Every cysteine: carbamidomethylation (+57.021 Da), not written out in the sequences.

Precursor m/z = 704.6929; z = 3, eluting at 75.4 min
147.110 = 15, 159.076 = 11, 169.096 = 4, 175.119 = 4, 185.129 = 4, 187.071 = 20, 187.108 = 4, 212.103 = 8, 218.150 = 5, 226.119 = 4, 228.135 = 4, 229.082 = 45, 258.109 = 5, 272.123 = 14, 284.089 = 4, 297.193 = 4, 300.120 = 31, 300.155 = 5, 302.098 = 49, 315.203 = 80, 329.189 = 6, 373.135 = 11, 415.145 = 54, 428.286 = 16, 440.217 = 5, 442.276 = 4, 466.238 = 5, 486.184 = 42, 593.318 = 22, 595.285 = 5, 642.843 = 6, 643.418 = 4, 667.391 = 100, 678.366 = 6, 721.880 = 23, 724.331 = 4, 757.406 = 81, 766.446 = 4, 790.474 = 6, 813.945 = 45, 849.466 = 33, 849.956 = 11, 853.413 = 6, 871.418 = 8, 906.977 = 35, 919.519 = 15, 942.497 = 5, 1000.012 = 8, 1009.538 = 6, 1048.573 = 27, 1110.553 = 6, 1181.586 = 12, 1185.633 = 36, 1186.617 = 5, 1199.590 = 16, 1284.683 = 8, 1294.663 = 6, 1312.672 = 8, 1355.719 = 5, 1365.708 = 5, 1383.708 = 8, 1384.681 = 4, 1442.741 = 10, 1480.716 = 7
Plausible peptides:
1. (ac)-ADADAIASAVHEEFSKLPAK: very strong, 99%
Chemical formula: C93H146N24O32
Monoisotopic mass: 2111.0535 Da
Precursor error: +1.6 ppm
Explained intensity: 75%
Bonds covered: 18 of 19
Protein match: A to I editase domain-containing protein (SMACR_02878, A0A8S8ZV80)
Residues: 2-21
Taxon: Sordaria macrospora
Neutral mass: 2111.057 Da
Residues whose order the peaks leave open: S15-K16
Peaks accounted for: 757.41 -> y(14)^2, 315.20 -> y(3), 415.15 -> b(4), 302.10 -> internal DAD, 229.08 -> b(2), 813.95 -> y(15)^2, 486.18 -> b(5), 1185.63 -> y(10), 906.98 -> y(17)^2, 849.47 -> y(16)^2, 300.12 -> b(3), 1048.57 -> y(9), 721.88 -> y(13)^2, 593.32 -> y(10)^2, 187.07 -> internal DA, 428.29 -> y(4), 147.11 -> y(1), 919.52 -> y(8), 272.12 -> a(3), 373.14 -> internal DADA, 159.08 -> internal AS, 1442.74 -> y(13), 1000.01 -> y(19)^2, 1284.68 -> y(11), 790.47 -> y(7), 642.84 -> y(11)^2, 678.37 -> y(12)^2, 300.16 -> internal DAI, 942.50 -> y(18)^2, 1355.72 -> y(12), 218.15 -> y(2), 258.11 -> internal ADA, 297.19 -> y(3)-H2O, 185.13 -> internal AI, 643.42 -> y(6), 169.10 -> internal PA

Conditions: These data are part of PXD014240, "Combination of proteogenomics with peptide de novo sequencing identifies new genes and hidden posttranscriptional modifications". In terms of species, the sample is from Sordaria macrospora. The sample: strain: R19027 (wild type); genotype: wild type; genome: PRJNA391581; material: mycelium; time: 7 days; medium: BMM liquid medium; method: trypsin digestion, pH 8. Proteins were proteolysed with trypsin.